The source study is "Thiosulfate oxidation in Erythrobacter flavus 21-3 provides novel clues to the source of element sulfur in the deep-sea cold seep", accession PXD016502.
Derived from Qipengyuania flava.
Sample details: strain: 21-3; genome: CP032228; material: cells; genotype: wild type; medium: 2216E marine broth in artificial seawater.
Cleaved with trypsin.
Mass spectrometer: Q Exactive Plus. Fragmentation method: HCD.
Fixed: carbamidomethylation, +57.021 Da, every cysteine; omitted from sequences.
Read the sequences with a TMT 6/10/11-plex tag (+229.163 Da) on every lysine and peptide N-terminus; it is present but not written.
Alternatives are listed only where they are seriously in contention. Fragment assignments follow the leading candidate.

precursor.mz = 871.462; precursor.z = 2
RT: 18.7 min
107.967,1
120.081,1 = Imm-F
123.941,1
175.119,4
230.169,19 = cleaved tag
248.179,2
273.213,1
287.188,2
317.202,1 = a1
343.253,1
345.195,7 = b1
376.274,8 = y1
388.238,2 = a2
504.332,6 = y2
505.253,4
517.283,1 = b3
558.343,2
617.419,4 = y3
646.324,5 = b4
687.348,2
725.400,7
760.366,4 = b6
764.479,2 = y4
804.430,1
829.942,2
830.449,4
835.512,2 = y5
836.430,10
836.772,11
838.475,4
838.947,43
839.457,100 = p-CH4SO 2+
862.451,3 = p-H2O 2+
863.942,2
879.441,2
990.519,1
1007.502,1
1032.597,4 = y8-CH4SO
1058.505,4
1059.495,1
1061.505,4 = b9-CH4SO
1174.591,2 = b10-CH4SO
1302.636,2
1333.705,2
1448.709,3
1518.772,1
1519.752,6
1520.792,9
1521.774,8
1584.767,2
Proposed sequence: DATEGGM[Oxidation]AFLQK
Chance of being right: 90%
Modifications: oxidation on M7; Molecular formula: C70[13C]8H126N16[15N]2O24S; Monoisotopic mass: 1740.9122 Da; Intensity explained: 54%; Bond coverage: 9 of 11; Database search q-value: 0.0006; Observed mass: 1740.909 Da